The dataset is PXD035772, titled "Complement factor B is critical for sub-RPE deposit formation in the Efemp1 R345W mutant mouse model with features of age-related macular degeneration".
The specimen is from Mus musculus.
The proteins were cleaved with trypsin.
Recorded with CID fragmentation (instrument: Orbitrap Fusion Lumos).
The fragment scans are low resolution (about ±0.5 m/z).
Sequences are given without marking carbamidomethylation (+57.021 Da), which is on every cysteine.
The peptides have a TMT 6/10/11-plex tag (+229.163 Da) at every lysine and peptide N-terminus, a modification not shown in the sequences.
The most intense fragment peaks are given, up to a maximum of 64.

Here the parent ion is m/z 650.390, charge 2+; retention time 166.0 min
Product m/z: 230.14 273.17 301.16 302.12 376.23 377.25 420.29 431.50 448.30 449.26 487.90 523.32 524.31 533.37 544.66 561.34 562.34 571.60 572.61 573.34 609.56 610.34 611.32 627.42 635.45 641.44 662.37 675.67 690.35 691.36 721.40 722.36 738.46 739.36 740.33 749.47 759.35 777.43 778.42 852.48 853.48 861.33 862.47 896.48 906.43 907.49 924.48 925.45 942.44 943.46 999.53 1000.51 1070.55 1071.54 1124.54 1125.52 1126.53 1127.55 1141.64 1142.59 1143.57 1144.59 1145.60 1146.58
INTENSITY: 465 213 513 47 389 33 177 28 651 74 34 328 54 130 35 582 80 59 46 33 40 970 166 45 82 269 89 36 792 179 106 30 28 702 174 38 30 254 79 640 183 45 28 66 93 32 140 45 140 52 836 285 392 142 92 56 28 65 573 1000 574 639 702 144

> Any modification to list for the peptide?
No, none to report.

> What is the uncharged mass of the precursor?
1298.765 Da, found by subtracting 1.00728 from the m/z and multiplying the difference by 2.

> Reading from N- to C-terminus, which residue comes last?
It is lysine (K).

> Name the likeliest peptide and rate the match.
AFLESFK - 99%

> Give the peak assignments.
610.34 [y3+]; 999.53 [y6+]; 690.35 [b4+]; 739.36 [y4+]; 448.30 [b2+]; 852.48 [y5+]; 561.34 [b3+]; 301.16 [b1+]; 376.23 [y1+]; 523.32 [y2+]; 1000.51 [y6+ M+1]; 641.44 [precursor-H2O++]; 777.43 [b5+]; 273.17 [a1+]; 853.48 [y5+ M+1]; 691.36 [b4+ M+1]; 420.29 [a2+]; 740.33 [y4+ M+1]; 611.32 [y3+ M+1]; 924.48 [b6+]; 533.37 [a3+]; 721.40 [y4-H2O+]; 906.43 [b6-H2O+]; 662.37 [a4+]; 562.34 [b3+ M+1]; 778.42 [b5+ M+1]; 449.26 [b2+ M+1]; 896.48 [a6+]; 524.31 [y2+ M+1]; 925.45 [b6+ M+1]; 749.47 [a5+]; 377.25 [y1+ M+1]; 759.35 [b5-H2O+]